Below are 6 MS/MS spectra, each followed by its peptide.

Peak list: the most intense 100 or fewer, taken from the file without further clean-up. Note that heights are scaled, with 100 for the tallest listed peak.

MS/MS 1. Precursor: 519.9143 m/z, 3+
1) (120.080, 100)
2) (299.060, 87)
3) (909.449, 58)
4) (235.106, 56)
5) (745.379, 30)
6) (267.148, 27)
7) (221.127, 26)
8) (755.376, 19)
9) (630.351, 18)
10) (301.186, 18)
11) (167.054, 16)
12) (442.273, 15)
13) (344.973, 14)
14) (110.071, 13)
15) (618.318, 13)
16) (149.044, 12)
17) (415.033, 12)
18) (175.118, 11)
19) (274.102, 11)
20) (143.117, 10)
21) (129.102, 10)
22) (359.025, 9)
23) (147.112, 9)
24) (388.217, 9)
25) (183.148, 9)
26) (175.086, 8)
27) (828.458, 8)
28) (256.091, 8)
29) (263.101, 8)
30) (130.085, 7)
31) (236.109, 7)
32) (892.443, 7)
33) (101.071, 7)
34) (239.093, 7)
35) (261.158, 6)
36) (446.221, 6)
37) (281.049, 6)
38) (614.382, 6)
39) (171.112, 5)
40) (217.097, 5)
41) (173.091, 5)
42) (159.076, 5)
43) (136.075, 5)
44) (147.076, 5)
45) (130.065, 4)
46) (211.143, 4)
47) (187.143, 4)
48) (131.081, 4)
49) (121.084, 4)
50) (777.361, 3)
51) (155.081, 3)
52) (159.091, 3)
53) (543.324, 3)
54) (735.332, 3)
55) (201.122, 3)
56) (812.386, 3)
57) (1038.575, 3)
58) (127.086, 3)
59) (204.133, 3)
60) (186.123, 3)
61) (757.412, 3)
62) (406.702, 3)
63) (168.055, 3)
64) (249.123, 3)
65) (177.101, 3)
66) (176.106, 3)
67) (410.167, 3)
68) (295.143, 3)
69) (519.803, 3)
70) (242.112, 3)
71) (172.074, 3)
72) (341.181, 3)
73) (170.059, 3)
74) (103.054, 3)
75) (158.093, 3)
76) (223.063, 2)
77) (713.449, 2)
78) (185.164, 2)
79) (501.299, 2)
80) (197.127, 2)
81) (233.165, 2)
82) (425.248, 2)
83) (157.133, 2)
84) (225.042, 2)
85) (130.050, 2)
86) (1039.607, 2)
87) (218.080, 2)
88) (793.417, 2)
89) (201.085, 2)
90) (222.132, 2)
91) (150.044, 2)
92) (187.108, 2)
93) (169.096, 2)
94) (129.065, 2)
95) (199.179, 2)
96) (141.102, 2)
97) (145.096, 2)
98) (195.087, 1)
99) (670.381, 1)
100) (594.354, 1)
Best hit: DFGDTIPGHGGITDR, probability 0.90
Mods: none
Theoretical neutral mass: 1556.7219 Da
Share of listed intensity explained: 36%
Backbone bonds with an ion: 6 of 14
Stretches of unproven order: D1-F2, G3-I6, G10-D14
Fragment matches:
120.080,imm F
909.449,y9
235.106,a2
755.376,y7
110.071,imm H
618.318,y6
175.118,y1
274.102,int GDT
256.091,int GDT-H2O
263.101,b2
236.109,a2 M+1
446.221,y9-H2O++
121.084,imm F M+1
406.702,y8++
158.093,y1-NH3

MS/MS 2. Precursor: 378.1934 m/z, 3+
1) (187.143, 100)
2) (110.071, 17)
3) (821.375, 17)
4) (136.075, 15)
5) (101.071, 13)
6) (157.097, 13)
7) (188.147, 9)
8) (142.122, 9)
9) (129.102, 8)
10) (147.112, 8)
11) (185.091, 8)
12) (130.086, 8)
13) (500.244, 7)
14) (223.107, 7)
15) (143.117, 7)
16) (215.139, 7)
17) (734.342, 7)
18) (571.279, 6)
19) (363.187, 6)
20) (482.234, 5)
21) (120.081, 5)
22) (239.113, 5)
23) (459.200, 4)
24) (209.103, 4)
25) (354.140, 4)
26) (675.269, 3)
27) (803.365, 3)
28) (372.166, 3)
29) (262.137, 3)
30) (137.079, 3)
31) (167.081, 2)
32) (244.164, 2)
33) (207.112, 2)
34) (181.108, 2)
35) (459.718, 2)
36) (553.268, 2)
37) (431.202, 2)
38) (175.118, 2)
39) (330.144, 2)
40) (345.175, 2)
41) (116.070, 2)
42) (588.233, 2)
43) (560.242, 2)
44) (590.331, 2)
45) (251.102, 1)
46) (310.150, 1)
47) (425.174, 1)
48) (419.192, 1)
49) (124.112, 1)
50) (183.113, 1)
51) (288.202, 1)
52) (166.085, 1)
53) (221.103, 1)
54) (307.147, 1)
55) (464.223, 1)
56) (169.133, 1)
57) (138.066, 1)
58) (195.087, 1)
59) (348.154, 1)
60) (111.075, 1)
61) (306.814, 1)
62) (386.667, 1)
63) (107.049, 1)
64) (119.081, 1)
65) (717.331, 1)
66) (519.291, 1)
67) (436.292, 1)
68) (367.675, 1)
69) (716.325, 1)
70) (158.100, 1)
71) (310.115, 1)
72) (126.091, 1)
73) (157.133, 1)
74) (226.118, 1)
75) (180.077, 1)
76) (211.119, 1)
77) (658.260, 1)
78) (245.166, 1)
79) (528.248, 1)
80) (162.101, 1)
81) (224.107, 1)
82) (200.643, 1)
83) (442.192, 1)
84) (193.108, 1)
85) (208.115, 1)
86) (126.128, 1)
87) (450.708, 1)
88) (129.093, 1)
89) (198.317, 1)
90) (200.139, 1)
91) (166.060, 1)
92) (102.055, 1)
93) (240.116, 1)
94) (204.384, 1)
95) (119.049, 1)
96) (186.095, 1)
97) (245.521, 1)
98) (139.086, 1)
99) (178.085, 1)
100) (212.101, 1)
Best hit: TIPSYAHTDK, probability 0.99
Mods: none
Theoretical neutral mass: 1131.5560 Da
Share of listed intensity explained: 79%
Backbone bonds with an ion: 8 of 9
Stretches of unproven order: T1-I2
Fragment matches:
187.143,a2
110.071,imm H
821.375,y7
136.075,imm Y
157.097,int PS-CO
188.147,a2 M+1
129.102,y1-H2O
147.112,y1
185.091,int PS
130.086,y1-NH3
500.244,y4
223.107,int SY-CO
215.139,b2
734.342,y6
571.279,y5
363.187,y3
482.234,y4-H2O
239.113,int HT
459.200,int SYAH
209.103,int AH
354.140,int HTD
803.365,y7-H2O
372.166,int YAH
262.137,y2
137.079,imm Y M+1
167.081,int PS-H2O
181.108,int AH-CO
459.718,y8++
553.268,y5-H2O
330.144,int PSY-H2O
345.175,y3-H2O
251.102,int SY
310.150,int AHT
425.174,int AHTD
419.192,int PSYA
221.103,int HT-H2O
348.154,int PSY
111.075,imm H M+1
306.814,y8+++
367.675,y6++
716.325,y6-H2O
158.100,int PS-CO M+1
211.119,int HT-CO
450.708,y8-H2O++
240.116,int HT M+1
186.095,int PS M+1

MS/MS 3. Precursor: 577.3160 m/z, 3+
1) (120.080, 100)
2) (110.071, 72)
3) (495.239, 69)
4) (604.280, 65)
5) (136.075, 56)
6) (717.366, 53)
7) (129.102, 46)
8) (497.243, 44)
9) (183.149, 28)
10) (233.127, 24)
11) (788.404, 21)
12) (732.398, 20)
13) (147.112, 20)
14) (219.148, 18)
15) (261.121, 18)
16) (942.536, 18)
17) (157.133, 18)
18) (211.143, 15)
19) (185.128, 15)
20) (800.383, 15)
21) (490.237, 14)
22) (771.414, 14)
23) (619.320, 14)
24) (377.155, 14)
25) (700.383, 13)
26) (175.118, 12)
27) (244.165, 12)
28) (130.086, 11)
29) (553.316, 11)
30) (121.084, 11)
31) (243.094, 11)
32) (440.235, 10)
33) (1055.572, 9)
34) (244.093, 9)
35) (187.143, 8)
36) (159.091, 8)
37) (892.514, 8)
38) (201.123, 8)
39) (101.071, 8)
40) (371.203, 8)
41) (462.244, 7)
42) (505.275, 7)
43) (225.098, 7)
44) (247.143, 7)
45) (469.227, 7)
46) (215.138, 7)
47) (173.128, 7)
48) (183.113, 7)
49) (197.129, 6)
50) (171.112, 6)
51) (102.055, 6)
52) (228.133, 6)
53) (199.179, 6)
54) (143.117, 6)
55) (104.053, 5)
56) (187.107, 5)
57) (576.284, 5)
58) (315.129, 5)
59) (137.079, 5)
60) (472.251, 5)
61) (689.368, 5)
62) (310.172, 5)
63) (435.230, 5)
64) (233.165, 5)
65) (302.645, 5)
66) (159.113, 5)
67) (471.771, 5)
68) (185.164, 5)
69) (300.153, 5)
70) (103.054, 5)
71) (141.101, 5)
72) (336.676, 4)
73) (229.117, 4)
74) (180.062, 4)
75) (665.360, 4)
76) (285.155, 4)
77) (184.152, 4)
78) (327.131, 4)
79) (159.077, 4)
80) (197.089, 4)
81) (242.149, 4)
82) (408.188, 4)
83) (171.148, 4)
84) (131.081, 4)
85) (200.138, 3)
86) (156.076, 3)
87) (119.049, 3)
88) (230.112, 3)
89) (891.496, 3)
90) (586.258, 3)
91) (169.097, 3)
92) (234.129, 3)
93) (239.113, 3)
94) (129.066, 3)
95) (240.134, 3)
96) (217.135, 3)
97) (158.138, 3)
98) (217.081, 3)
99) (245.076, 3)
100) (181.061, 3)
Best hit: [Gln->pyro-Glu]-QQHLNLAPLLFTHSK, probability 0.99
Mods: cyclisation to pyroglutamate on the N-terminus
Theoretical neutral mass: 1728.9311 Da
Share of listed intensity explained: 43%
Backbone bonds with an ion: 10 of 14
Stretches of unproven order: Q1-H3, P8-L9, H13-S14
Fragment matches:
120.080,imm F
110.071,imm H
604.280,b5
717.366,b6
129.102,y1-H2O
788.404,b7
732.398,y6
147.112,y1
942.536,y8
490.237,b4
619.320,y5
377.155,b3
130.086,y1-NH3
121.084,imm F M+1
101.071,imm Q
371.203,y3
462.244,a4
576.284,a5
472.251,y4
689.368,a6
302.645,b5++
471.771,y8++

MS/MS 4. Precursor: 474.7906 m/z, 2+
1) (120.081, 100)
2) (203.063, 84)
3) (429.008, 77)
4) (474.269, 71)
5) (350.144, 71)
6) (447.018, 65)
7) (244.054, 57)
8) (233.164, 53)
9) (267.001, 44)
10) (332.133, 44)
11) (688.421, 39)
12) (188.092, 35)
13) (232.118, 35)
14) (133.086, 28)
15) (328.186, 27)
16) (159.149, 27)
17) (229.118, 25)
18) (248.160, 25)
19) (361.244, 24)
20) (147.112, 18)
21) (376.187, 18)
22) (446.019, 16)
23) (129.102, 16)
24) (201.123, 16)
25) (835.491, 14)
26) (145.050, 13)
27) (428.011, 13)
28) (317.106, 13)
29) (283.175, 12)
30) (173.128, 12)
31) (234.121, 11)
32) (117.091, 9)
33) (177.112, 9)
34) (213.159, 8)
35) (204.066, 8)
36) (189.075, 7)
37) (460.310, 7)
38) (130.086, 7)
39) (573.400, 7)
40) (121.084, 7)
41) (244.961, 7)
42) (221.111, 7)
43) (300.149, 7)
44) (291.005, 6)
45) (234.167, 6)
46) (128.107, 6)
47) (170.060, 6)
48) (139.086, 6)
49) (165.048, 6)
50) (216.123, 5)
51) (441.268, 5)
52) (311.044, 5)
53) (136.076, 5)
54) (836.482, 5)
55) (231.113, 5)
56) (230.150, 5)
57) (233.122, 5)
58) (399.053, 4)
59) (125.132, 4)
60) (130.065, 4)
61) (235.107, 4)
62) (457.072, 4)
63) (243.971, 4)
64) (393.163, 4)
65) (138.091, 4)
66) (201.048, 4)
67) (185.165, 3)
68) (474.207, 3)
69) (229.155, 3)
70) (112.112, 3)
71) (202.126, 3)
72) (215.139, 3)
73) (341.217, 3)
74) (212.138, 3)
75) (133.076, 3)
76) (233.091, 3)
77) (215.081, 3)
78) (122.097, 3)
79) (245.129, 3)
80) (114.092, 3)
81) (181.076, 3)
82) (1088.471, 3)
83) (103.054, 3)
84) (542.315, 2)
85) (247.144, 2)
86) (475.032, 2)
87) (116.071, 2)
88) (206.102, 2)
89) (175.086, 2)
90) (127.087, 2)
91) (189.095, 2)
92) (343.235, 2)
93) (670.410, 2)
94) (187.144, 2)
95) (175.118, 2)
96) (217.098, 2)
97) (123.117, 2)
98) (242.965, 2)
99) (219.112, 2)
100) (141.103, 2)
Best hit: LFDVLLTK, probability 0.98
Mods: none
Theoretical neutral mass: 947.5692 Da
Share of listed intensity explained: 27%
Backbone bonds with an ion: 6 of 7
Stretches of unproven order: V4-L5
Fragment matches:
120.081,imm F
233.164,a2
688.421,y6
328.186,int DVL
248.160,y2
361.244,y3
147.112,y1
376.187,b3
129.102,y1-H2O
835.491,y7
130.086,y1-NH3
573.400,y5
121.084,imm F M+1
234.167,a2 M+1
441.268,int DVLL
230.150,y2-H2O
229.155,y4-NH3++
343.235,y3-H2O
670.410,y6-H2O

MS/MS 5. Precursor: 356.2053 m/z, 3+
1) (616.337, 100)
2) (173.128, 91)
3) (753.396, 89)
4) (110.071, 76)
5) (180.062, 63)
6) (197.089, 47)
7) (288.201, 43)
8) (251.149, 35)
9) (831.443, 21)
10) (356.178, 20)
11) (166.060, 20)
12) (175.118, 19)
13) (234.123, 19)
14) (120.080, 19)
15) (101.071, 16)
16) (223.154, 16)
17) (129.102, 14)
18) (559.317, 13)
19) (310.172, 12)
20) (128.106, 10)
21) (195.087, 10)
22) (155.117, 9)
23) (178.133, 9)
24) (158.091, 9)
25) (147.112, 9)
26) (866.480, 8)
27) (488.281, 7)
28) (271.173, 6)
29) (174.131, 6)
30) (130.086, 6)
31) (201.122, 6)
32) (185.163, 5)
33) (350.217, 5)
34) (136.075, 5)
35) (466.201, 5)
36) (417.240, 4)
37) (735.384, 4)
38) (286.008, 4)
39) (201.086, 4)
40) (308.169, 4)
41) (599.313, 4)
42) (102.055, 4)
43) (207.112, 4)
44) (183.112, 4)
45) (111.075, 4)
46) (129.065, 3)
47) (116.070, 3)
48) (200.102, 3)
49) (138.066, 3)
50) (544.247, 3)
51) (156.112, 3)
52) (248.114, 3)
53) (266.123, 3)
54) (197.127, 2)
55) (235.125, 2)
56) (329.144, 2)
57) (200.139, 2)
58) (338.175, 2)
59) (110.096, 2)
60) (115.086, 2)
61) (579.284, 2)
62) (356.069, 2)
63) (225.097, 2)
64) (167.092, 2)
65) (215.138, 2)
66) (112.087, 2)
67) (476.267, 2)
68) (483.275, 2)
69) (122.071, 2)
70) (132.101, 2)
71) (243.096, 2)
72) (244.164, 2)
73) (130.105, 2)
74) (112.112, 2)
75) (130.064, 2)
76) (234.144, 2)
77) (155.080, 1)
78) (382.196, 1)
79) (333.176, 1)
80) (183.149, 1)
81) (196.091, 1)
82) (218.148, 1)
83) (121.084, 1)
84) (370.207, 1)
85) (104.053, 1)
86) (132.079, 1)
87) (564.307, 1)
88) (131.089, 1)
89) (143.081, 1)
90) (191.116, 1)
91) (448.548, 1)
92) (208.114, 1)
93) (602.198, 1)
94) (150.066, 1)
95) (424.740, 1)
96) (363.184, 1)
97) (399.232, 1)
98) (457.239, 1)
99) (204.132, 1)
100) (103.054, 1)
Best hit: TVLHGAAELR, probability 0.99
Mods: none
Theoretical neutral mass: 1065.5931 Da
Share of listed intensity explained: 62%
Backbone bonds with an ion: 9 of 9
Stretches of unproven order: none
Fragment matches:
616.337,y6
173.128,a2
753.396,y7
110.071,imm H
288.201,y2
251.149,int LH
175.118,y1
101.071,int GA-CO
223.154,int LH-CO
559.317,y5
195.087,int HG
158.091,y1-NH3
866.480,y8
488.281,y4
271.173,y2-NH3
174.131,a2 M+1
201.122,b2
350.217,int VLH
417.240,y3
735.384,y7-H2O
201.086,int AE
308.169,int LHG
599.313,y6-NH3
102.055,imm E
183.112,b2-H2O
111.075,imm H M+1
129.065,int GA
200.102,int GAA
266.123,int HGA
329.144,int GAAE
115.086,int AA-CO
167.092,int HG-CO
112.087,imm R-NH3
483.275,y9++
196.091,int HG M+1
143.081,int AA
424.740,y8-H2O++
399.232,y3-H2O

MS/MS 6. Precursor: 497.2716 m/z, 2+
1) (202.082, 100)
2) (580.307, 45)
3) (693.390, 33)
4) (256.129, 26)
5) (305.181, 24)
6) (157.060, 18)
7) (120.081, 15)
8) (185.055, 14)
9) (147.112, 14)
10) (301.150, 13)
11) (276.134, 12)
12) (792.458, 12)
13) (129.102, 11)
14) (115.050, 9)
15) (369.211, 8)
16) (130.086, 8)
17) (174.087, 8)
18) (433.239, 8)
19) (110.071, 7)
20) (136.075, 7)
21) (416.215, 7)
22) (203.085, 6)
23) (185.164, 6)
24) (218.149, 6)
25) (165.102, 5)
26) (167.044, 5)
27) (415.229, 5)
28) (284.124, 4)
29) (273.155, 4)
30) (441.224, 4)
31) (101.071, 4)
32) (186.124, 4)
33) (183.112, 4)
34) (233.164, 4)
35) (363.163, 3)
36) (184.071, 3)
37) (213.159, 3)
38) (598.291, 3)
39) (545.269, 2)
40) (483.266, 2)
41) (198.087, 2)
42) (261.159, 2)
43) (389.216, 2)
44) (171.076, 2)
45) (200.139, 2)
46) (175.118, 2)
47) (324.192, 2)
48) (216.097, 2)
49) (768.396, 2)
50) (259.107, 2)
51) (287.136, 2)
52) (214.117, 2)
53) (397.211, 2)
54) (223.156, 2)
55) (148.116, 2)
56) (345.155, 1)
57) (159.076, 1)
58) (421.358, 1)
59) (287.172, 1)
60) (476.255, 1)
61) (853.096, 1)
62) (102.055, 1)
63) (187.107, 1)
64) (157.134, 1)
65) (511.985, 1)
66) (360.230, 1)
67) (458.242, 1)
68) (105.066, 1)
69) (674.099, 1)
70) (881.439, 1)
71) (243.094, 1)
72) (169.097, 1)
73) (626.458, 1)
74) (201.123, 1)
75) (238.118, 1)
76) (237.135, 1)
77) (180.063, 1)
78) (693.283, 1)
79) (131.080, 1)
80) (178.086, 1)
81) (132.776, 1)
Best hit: SNVLFQSAK, probability 0.99
Mods: none
Theoretical neutral mass: 992.5291 Da
Share of listed intensity explained: 75%
Backbone bonds with an ion: 7 of 8
Stretches of unproven order: S1-N2
Fragment matches:
202.082,b2
580.307,y5
693.390,y6
305.181,y3
120.081,imm F
185.055,b2-NH3
147.112,y1
301.150,b3
276.134,int FQ
792.458,y7
129.102,y1-H2O
130.086,y1-NH3
174.087,a2
433.239,y4
416.215,y4-NH3
203.085,b2 M+1
185.164,int VL-CO
218.149,y2
415.229,y4-H2O
284.124,b3-NH3
273.155,a3
101.071,imm Q
186.124,int NV-CO
233.164,int LF-CO
363.163,int FQS
184.071,b2-H2O
213.159,int VL
198.087,int QS-H2O
261.159,int LF
389.216,int LFQ
200.139,y2-H2O
216.097,int QS
287.136,int QSA
214.117,int NV
397.211,b4-NH3
148.116,y1 M+1
345.155,int FQS-H2O
159.076,int SA
287.172,y3-H2O
360.230,int VLF
201.123,y2-NH3
131.080,int SA-CO

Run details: Proteins were digested with trypsin. Instrument = Q Exactive. Processing: isotope clusters collapsed and converted to charge 1; other peaks left as measured.